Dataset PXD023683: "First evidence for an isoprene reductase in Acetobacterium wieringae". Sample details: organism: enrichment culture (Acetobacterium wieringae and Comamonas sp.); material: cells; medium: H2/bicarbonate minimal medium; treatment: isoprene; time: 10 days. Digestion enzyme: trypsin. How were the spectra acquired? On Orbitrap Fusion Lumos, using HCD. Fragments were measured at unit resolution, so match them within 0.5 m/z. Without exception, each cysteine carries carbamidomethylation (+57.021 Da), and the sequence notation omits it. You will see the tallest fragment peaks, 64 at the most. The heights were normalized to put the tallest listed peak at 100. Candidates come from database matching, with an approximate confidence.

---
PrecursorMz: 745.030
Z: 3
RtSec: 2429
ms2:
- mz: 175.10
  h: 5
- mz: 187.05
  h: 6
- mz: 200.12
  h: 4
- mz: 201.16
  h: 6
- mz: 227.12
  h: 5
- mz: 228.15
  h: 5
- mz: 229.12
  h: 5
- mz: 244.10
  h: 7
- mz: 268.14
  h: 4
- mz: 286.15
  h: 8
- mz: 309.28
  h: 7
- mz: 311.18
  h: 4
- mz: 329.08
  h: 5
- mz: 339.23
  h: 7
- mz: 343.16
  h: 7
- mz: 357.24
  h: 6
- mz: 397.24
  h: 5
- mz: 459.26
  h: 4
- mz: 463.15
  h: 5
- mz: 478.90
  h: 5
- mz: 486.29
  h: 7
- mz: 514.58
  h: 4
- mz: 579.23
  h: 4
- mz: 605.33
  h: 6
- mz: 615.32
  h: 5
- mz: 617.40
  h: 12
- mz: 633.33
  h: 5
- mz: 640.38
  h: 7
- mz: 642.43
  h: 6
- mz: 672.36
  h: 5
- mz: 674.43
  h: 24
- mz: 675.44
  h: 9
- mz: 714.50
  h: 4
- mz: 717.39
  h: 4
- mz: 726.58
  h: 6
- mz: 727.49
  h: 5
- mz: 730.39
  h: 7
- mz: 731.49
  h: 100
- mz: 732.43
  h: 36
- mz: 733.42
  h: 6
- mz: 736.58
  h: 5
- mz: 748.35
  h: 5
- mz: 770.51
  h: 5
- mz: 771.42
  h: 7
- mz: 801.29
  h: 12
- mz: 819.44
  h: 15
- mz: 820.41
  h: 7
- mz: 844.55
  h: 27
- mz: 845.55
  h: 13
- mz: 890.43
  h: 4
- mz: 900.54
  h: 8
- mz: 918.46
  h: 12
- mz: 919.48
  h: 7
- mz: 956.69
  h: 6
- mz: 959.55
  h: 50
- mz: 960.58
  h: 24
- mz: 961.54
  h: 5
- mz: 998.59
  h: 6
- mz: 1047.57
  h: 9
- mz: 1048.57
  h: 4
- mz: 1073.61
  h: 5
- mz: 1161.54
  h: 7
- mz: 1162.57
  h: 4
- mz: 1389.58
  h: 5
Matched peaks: y(1) at 175.10; b(2) at 187.05; b(3)-H2O at 268.14; b(3) at 286.15; y(5) 2+ at 309.28; b(4)-H2O at 339.23; b(4) at 357.24; b(5)-H2O at 486.29; a(6) at 605.33; b(6)-H2O at 615.32; y(5) at 617.40; b(6) at 633.33; y(6) at 674.43; y(6) isotope at 675.44; y(7)-NH3 at 714.50; b(7)-H2O at 730.39; y(7) at 731.49; y(7) isotope at 732.43; b(7) at 748.35; b(15)-H2O 2+ at 771.42; y(15) 2+ at 801.29; b(8) at 819.44; b(8) isotope at 820.41; y(8) at 844.55; y(8) isotope at 845.55; a(9) at 890.43; b(9)-H2O at 900.54; b(9) at 918.46; b(9) isotope at 919.48; y(9) at 959.55; y(9) isotope at 960.58; b(10) at 1047.57; b(10) isotope at 1048.57; b(11) at 1161.54; b(11) isotope at 1162.57; b(13) at 1389.58
Best candidate: EGVAFEDAVENIDIGGPTMLR
Assignment confidence: 99%
PTMs: none
Chemical formula: C96H153N25O34S
Calculated mass: 2232.0732 Da
Intensity explained: 77%
Backbone bonds with an ion: 15 of 20
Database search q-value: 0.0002
Measured neutral mass: 2232.068 Da
Residues whose order the peaks leave open: E1-G2, F5-E6, P17-L20